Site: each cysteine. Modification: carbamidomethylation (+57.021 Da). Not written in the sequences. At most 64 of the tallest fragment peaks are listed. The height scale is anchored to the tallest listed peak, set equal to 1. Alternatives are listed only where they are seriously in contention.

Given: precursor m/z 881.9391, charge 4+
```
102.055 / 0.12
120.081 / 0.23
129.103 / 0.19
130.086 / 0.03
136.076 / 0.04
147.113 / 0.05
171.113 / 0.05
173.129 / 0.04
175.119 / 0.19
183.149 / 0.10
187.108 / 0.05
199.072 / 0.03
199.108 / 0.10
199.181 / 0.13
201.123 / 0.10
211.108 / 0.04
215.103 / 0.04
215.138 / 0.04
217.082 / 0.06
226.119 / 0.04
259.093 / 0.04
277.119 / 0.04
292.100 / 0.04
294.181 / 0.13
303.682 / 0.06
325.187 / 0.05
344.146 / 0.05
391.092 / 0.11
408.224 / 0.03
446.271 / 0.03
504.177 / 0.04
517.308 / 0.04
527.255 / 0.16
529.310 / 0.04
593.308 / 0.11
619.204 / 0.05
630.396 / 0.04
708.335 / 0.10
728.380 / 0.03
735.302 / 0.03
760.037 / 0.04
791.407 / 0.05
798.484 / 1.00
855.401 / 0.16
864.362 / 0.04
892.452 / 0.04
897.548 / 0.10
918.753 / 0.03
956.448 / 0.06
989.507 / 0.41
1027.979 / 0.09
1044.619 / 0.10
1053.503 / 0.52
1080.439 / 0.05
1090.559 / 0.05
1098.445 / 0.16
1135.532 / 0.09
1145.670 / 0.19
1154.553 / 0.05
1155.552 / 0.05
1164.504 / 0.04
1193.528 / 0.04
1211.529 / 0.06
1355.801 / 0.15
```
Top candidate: LM[Oxidation]TPEM[Oxidation]FSEILCDDLDLNPLTFVPAIASAIR
Certainty: 90%
Modified residues: oxidation on M2 and oxidation on M6
Mass error: -0.4 ppm
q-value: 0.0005
Measured neutral mass: 3523.727 Da
Stretches of unproven order: L1-M6, F7-E9, L11-N18, P19-L20, P24-A25, S28-I30
Annotation: 798.484 -> y8; 120.081 -> imm F; 1145.670 -> y11; 175.119 -> y1; 1098.445 -> b9; 1355.801 -> y13; 102.055 -> imm E; 391.092 -> internal CDD; 1044.619 -> y10; 897.548 -> y9; 1211.529 -> b10; 1080.439 -> b9-H2O; 344.146 -> internal DDL; 325.187 -> internal LNP; 630.396 -> y6; 1193.528 -> b10-H2O; 864.362 -> b7-H2O; 517.308 -> y5; 504.177 -> internal LCDD; 735.302 -> b6; 446.271 -> y4

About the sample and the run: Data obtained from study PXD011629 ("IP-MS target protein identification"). Conditions of this sample: material: SDS-PAGE gel band of immunoprecipitate; treatment: immunoprecipitation with monoclonal antibody; extract: antibody pull-down, in-gel digest. The protein sample was treated with trypsin for digestion. Ion dissociation was performed by HCD.